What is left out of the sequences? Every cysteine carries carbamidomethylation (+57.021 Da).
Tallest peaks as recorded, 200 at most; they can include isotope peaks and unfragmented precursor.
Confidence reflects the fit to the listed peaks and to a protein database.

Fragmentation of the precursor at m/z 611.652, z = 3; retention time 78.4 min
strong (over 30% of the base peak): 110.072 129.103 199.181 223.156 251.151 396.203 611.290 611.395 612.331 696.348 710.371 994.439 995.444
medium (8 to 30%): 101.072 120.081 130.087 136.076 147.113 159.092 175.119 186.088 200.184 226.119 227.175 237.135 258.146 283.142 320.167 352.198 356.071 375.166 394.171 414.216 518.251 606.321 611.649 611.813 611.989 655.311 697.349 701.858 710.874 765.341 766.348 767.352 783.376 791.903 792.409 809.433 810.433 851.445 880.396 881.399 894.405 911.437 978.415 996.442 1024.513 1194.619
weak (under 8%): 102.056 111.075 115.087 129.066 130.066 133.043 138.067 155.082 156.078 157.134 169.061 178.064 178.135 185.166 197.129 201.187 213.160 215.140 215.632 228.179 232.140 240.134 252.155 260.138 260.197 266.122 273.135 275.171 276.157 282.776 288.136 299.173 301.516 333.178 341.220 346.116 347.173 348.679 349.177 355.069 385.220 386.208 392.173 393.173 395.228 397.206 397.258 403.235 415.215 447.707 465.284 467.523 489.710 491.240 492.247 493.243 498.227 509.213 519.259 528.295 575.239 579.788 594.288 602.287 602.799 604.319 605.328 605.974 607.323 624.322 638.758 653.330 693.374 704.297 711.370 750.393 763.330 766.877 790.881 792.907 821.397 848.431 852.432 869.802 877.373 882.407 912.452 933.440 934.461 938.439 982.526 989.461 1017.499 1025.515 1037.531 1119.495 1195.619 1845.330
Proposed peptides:
#1 HLYPQGLLQQHDQQK (confidence 99%)
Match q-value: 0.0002 | Source protein: Transcriptional regulating factor 1 (TRERF1, A0A8V0ZFQ5) | Taxon: Gallus gallus | Order not shown by the fragments: P4-Q5
Fragment matches:
mz,ion
101.072,Imm-Q
110.072,Imm-H
111.075,Imm-H 13C
129.103,y1-H2O
130.087,y1-NH3
136.076,Imm-Y
147.113,y1
186.088,int. QG
199.181,int. LL-CO
200.184,int. LL-CO 13C
201.187,int. LL-CO 13C2
223.156,a2
226.119,int. PQ
227.175,int. LL
251.151,b2
252.155,b2 13C
258.146,y2-NH3
275.171,y2
283.142,int. PQG
299.173,int. QGL
320.167,b5^2+
348.679,b6^2+
349.177,b6^2+ 13C
385.220,y3-H2O
386.208,y3-NH3
396.203,b3-H2O
397.206,b3-H2O 13C
403.235,y3
414.216,b3
415.215,b3 13C
447.707,y7-NH3^2+
509.213,int. QQHD
518.251,y4
519.259,y4 13C
605.974,parent-NH3^3+
611.649,parent^3+
611.989,parent^3+ 13C
653.330,y11-NH3^2+
655.311,y5
696.348,b6
697.349,b6 13C
701.858,y12-NH3^2+
710.371,y12^2+
710.874,y12^2+ 13C
711.370,y12^2+ 13C2
766.348,y6-NH3
767.352,y6-NH3 13C
783.376,y6
791.903,y13^2+
792.409,y13^2+ 13C
792.907,y13^2+ 13C2
809.433,b7
810.433,b7 13C
848.431,y14^2+
894.405,y7-NH3
911.437,y7
1024.513,y8
1025.515,y8 13C
1194.619,y10
1195.619,y10 13C

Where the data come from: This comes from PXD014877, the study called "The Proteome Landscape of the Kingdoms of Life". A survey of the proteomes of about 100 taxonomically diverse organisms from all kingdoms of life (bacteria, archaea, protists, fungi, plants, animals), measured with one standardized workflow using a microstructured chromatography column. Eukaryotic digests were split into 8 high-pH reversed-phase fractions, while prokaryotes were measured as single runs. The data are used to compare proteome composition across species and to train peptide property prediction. Sample conditions: organism: Gallus gallus; fraction: high-pH fraction 7. Protease: trypsin. These are HCD spectra acquired on Q Exactive.